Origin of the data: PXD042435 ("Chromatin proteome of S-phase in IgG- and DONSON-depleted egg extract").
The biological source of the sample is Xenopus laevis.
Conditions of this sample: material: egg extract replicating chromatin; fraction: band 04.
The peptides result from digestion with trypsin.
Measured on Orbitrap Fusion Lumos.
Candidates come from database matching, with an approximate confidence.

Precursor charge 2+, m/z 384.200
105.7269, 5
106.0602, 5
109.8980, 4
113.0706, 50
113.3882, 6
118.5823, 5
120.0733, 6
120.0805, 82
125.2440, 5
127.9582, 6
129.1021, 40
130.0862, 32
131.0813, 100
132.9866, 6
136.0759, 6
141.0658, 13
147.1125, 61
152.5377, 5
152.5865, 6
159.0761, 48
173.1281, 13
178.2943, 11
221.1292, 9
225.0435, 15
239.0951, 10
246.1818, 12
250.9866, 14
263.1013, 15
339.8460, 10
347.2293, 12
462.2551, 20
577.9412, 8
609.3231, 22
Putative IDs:
* GTFDTVK (prob. 0.98)
Modifications: none; Molecular formula: C34H54N8O12; Monoisotopic mass: 766.3861 Da; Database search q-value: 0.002; Measured neutral mass: 766.385 Da; Order not shown by the fragments: G1-T2
Peak labels:
120.0805: immonium F
129.1021: y1-H2O
130.0862: y1-NH3
131.0813: a2
141.0658: b2-H2O
147.1125: y1
159.0761: b2
246.1818: y2
263.1013: FD internal
347.2293: y3
462.2551: y4
609.3231: y5